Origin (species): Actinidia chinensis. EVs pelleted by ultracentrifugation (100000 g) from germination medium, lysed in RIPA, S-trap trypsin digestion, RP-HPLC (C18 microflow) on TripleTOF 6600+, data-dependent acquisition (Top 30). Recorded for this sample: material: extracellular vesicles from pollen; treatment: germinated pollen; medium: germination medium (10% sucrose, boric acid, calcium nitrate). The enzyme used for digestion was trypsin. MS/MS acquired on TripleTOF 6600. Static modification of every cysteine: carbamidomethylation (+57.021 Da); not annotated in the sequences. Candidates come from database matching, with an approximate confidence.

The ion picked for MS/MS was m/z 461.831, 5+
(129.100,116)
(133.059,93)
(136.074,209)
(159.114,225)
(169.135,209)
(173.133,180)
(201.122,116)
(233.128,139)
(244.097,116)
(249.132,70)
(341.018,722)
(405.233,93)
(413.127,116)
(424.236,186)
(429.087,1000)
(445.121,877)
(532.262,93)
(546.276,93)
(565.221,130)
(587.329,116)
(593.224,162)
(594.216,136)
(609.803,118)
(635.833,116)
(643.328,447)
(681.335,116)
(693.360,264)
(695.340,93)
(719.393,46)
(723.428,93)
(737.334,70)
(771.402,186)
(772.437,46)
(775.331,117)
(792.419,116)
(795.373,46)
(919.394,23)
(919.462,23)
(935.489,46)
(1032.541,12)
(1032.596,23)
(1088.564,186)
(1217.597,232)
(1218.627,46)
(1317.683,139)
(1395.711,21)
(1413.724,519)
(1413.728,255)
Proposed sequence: DQADYISVPVEGPYKPAHYR (prob. 0.90)
Modified residues: none; Formula: C105H153N27O32; Theoretical neutral mass: 2304.1175 Da; Intensity explained: 23%; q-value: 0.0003; Protein's organism: Actinidia chinensis; Precursor neutral mass: 2304.119 Da
What each peak is:
136.074,imm Y
244.097,b2
413.127,b4-NH3
546.276,y4
593.224,b5
643.328,y5
775.331,b7-H2O
1088.564,y9
1217.597,y10
1395.711,y12-H2O
1413.728,y12